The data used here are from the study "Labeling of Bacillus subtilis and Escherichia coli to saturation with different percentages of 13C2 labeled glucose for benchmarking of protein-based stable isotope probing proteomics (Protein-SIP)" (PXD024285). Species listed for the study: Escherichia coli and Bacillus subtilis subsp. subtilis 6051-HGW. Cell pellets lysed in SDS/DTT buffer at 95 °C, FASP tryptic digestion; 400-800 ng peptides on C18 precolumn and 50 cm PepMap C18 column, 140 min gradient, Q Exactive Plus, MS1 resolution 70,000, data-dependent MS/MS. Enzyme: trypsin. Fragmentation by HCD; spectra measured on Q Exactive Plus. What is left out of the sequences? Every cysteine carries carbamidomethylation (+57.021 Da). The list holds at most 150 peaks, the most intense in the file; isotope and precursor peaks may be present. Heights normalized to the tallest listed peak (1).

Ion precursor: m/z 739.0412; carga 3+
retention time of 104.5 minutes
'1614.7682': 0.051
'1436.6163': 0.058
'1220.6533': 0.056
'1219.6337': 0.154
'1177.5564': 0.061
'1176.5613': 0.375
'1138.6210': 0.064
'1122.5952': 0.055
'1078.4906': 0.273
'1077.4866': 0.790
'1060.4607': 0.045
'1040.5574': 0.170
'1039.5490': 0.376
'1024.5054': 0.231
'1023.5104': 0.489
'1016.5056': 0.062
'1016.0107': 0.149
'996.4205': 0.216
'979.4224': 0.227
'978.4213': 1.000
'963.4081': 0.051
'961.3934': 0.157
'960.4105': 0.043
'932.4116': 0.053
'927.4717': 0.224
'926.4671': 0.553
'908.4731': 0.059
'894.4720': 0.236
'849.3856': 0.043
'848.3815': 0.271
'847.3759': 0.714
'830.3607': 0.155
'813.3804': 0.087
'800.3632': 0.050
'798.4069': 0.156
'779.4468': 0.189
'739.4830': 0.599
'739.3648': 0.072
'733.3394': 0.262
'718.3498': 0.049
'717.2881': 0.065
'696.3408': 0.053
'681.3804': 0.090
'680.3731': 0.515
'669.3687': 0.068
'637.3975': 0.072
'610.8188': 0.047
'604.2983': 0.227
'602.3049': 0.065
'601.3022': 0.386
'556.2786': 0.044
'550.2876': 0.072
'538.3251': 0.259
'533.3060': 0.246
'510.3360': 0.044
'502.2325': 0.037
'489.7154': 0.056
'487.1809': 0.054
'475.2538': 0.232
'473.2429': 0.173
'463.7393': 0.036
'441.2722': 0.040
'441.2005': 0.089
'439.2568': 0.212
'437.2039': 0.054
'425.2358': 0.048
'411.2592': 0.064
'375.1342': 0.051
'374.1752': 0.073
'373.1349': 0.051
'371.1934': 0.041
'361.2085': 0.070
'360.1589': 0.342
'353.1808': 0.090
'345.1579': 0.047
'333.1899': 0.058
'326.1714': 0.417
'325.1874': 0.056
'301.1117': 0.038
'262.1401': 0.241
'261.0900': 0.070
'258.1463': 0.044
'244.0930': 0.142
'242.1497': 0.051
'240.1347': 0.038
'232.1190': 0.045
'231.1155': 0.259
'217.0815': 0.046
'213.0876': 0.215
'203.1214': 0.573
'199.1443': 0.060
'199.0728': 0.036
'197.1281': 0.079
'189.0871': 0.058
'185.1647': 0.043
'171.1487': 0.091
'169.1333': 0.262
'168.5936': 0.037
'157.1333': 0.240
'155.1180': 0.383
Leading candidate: VMELQPDLIVVMNEENVDK
Certainty: secure
Other candidates: none
Error: +4.8 ppm
Matched intensity: 64%
Cleavages seen: 15 of 18
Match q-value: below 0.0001
Source protein: Iron(3+)-hydroxamate-binding protein YxeB (yxeB, P54941)
Residues: 107-125
Precursor neutral mass: 2214.102 Da
Assignments: 171.1487 int VV-CO | 199.1443 int VV | 203.1214 a2 | 213.0876 int PD | 231.1155 b2 | 232.1190 b2+i | 242.1497 int LQ | 244.0930 int NE | 261.0900 int ME | 262.1401 y2 | 326.1714 int PDL | 345.1579 int VMN | 353.1808 int ELQ-H2O | 360.1589 b3 | 361.2085 y3 | 371.1934 int ELQ | 373.1349 int NEE | 374.1752 int MEL | 375.1342 int MNE | 439.2568 int PDLI | 441.2722 int DLIV | 473.2429 b4 | 475.2538 y4 | 487.1809 int NEEN | 489.7154 y8^2 | 502.2325 int MELQ | 538.3251 int PDLIV | 601.3022 b5 | 602.3049 b5+i | 604.2983 y5 | 637.3975 int PDLIVV | 733.3394 y6 | 813.3804 b7 | 830.3607 y7-NH3 | 847.3759 y7 | 848.3815 y7+i | 849.3856 y7+2i | 926.4671 b8 | 927.4717 b8+i | 960.4105 y8-H2O | 961.3934 y8-NH3 | 978.4213 y8 | 979.4224 y8+i | 1039.5490 b9 | 1040.5574 b9+i | 1060.4607 y9-NH3 | 1077.4866 y9 | 1078.4906 y9+i | 1138.6210 b10 | 1176.5613 y10 | 1177.5564 y10+i | 1220.6533 b11-NH3